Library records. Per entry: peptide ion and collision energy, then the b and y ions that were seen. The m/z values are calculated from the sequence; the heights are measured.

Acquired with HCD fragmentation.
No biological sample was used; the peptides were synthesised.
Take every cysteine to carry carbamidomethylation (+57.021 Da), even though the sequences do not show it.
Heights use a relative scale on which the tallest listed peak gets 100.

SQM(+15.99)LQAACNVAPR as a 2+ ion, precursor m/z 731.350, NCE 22
175.119|5 y1
216.098|27 b2
272.172|100 y2
343.209|79 y3
363.133|47 b3
442.277|7 y4
476.217|35 b4
493.745|1 y9^2+
550.287|1 y10^2+
556.320|16 y5
604.276|29 b5
623.805|45 y11^2+
675.313|28 b6
687.834|3 y12^2+
716.351|43 y6
746.350|17 b7
787.388|62 y7
858.425|78 y8
906.381|5 b8
986.484|52 y9
1020.424|3 b9
1099.568|28 y10
1119.492|25 b10
1190.529|24 b11
1246.603|13 y11
1287.582|1 b12

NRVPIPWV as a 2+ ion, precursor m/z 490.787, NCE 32
118.086|4 y1
234.140|5 b4^2+
271.151|4 b2
290.682|1 b5^2+
304.166|8 y2
339.208|5 b6^2+
370.220|10 b3
401.218|19 y3
432.248|2 b7^2+
467.272|4 b4
580.357|100 b5
677.409|1 b6
863.489|7 b7

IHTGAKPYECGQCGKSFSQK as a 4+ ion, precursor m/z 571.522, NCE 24
147.113|3 y1
251.150|32 b2
304.679|1 b6^2+
352.198|5 b3
353.206|1 b7^2+
362.203|1 y3
391.214|1 y7^2+
409.219|1 b4
434.737|1 b8^2+
471.229|1 y8^2+
480.257|1 b5
499.259|1 b9^2+
509.272|1 y4
559.245|11 y14^3+
563.261|6 b15^3+
563.769|2 y10^2+
596.304|3 y5
601.943|1 y15^3+
608.352|1 b6
643.784|3 y11^2+
644.629|11 y17^3+
671.814|2 b12^2+
678.312|100 y18^3+
708.306|2 y12^2+
712.991|2 b19^3+
723.998|3 y19^3+
780.340|1 b14^2+
781.420|1 y7
789.837|1 y13^2+
838.364|5 y14^2+
941.451|1 y8

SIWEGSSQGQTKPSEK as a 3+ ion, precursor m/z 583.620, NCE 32
147.113|51 y1
201.123|35 b2
437.735|8 y8^2+
460.240|63 y4
545.280|19 y10^2+
588.796|17 y11^2+
617.307|100 y12^2+
681.828|69 y13^2+
689.383|17 y6
774.868|69 y14^2+
874.463|31 y8
1233.607|13 y12

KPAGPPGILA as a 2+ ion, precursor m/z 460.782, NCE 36
203.139|37 y2
226.155|6 b2
297.192|4 b3
303.174|2 b7^2+
354.214|5 b4
451.266|4 b5
548.319|1 b6
605.341|70 b7
718.425|100 b8
831.509|4 b9

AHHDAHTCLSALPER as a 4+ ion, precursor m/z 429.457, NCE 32
175.119|25 y1
201.111|22 y3^2+
209.103|27 b2
257.653|1 y4^2+
304.162|11 y2
310.793|1 b8^3+
335.146|2 b6^2+
346.162|3 b3
377.498|1 b10^3+
385.670|4 b7^2+
401.214|100 y3
461.189|6 b4
465.685|25 b8^2+
514.298|5 y4
522.227|11 b9^2+
532.226|2 b5
565.743|12 b10^2+
585.336|4 y5
601.262|5 b11^2+
669.285|4 b6
672.367|1 y6
770.333|2 b7
930.364|1 b8

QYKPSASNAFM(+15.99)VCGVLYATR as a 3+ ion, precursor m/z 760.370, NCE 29
175.119|20 y1
276.167|4 y2
292.129|4 b2
347.204|13 y3
438.714|4 b8^2+
474.233|26 b9^2+
510.267|24 y4
547.767|6 b10^2+
593.291|4 y10^2+
621.285|7 b11^2+
623.351|36 y5
722.420|9 y6
779.441|56 y7
930.443|8 y17^2+
939.472|100 y8
947.458|20 b9
1038.540|58 y9
1094.526|15 b10
1185.575|22 y10